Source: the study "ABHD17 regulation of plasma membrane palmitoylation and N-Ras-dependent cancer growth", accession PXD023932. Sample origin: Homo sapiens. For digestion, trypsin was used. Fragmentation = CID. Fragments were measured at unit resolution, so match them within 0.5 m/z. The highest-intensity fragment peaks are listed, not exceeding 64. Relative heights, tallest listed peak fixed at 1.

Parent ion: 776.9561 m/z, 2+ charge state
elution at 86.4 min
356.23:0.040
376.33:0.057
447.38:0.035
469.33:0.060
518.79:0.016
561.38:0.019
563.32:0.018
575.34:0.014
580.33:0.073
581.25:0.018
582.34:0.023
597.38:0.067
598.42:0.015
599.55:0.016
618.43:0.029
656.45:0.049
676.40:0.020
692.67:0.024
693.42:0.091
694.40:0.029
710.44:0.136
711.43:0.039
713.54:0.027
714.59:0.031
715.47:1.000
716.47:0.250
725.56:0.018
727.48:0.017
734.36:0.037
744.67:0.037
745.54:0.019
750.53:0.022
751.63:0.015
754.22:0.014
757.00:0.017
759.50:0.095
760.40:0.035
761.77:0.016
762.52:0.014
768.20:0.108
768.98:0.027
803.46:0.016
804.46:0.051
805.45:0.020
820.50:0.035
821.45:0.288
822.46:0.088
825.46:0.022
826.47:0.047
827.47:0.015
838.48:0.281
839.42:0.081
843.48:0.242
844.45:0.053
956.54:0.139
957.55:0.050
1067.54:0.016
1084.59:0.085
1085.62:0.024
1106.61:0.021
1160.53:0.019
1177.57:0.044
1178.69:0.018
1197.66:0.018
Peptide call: LQNLQLQPGNAK(tmt)
Confidence: very high, 99%
Lower-ranked matches: none
Molecular formula: C65[13C]4H118N19[15N]O20 | Monoisotopic mass: 1551.8936 Da | Bonds covered: 10 of 11 | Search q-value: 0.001 | Protein match: Sterol carrier protein 2 (SCP2, P22307) | Position in protein: 535-546 | Observed mass: 1551.898 Da | Residues whose order the peaks leave open: L1-Q2
Ions assigned:
376.33,y1
447.38,y2
561.38,y3
618.43,y4
715.47,y5
843.48,y6
956.54,y7
1084.59,y8
656.45,y10++
356.23,b3
469.33,b4
597.38,b5
710.44,b6
838.48,b7
1106.61,b10
1177.57,b11
825.46,y6-H2O
826.47,y6-NH3
580.33,b5-NH3
693.42,b6-NH3
820.50,b7-H2O
821.45,b7-NH3
768.20,parent-H2O++
581.25,b5-NH3 isotope
598.42,b5 isotope
694.40,b6-NH3 isotope
711.43,b6 isotope
716.47,y5 isotope
822.46,b7-NH3 isotope
827.47,y6-NH3 isotope
839.42,b7 isotope
844.45,y6 isotope
957.55,y7 isotope
1085.62,y8 isotope
1178.69,b11 isotope